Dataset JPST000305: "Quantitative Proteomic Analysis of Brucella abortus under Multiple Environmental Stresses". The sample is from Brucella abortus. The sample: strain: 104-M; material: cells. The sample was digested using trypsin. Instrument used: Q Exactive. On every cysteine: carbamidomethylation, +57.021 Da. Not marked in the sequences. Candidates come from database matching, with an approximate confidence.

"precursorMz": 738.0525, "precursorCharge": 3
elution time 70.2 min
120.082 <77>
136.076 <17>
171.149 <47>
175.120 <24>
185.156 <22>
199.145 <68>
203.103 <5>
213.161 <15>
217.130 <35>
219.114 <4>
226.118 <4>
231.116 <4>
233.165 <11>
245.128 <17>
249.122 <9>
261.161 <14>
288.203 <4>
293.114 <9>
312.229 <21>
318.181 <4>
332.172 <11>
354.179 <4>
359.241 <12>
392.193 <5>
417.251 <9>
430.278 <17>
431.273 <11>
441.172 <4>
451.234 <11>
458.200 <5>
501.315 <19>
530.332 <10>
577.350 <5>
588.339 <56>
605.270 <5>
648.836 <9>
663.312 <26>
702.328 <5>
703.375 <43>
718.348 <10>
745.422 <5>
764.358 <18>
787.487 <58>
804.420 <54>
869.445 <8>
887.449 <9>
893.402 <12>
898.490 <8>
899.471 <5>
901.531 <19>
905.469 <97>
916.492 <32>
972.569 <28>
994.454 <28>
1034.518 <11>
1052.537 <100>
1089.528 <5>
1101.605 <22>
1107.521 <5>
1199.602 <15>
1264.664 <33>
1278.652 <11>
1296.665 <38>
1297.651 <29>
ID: VVIFAGGTGNPFFTTDSAAALR [0.99]
Modifications: none | Formula: C101H154N26O30 | Explained intensity: 64% | Bond coverage: 16 of 21 | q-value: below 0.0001 | From protein: Uridylate kinase (pyrH, Q57CX9) | Position in protein: 129-150 | Protein's organism: Brucella abortus | Order taken from the database: F4-A5, G6-T8, G9-N10
Peak assignments:
120.082 <77> [imm. F]
136.076 <17> [unknown]
171.149 <47> [a2]
175.120 <24> [y1]
185.156 <22> [unknown]
199.145 <68> [b2]
203.103 <5> [TT internal]
213.161 <15> [unknown]
217.130 <35> [unknown]
219.114 <4> [FA internal]
226.118 <4> [unknown]
231.116 <4> [FT-H2O internal]
233.165 <11> [IF-CO internal]
245.128 <17> [PF internal]
249.122 <9> [FT internal]
261.161 <14> [IF internal]
288.203 <4> [y2]
293.114 <9> [unknown]
312.229 <21> [b3]
318.181 <4> [unknown]
332.172 <11> [unknown]
354.179 <4> [unknown]
359.241 <12> [y3]
392.193 <5> [unknown]
417.251 <9> [unknown]
430.278 <17> [y4]
431.273 <11> [unknown]
441.172 <4> [unknown]
451.234 <11> [unknown]
458.200 <5> [unknown]
501.315 <19> [y5]
530.332 <10> [b5]
577.350 <5> [unknown]
588.339 <56> [y6]
605.270 <5> [unknown]
648.836 <9> [y12++]
663.312 <26> [unknown]
702.328 <5> [unknown]
703.375 <43> [y7]
718.348 <10> [unknown]
745.422 <5> [b8]
764.358 <18> [unknown]
787.487 <58> [unknown]
804.420 <54> [y8]
869.445 <8> [unknown]
887.449 <9> [y9-H2O]
893.402 <12> [unknown]
898.490 <8> [b10-H2O]
899.471 <5> [b10-NH3]
901.531 <19> [unknown]
905.469 <97> [y9]
916.492 <32> [b10]
972.569 <28> [unknown]
994.454 <28> [unknown]
1034.518 <11> [y10-H2O]
1052.537 <100> [y10]
1089.528 <5> [unknown]
1101.605 <22> [unknown]
1107.521 <5> [unknown]
1199.602 <15> [y11]
1264.664 <33> [unknown]
1278.652 <11> [y12-H2O]
1296.665 <38> [y12]
1297.651 <29> [unknown]
Likely co-fragmented peptide: LVYEANPIAFLAR, 2+, precursor 738.92. Ions: b2 (213.161), y5 (577.350), y7 (787.487), y8 (901.531), y9 (972.569), y10 (1101.605), y11 (1264.664)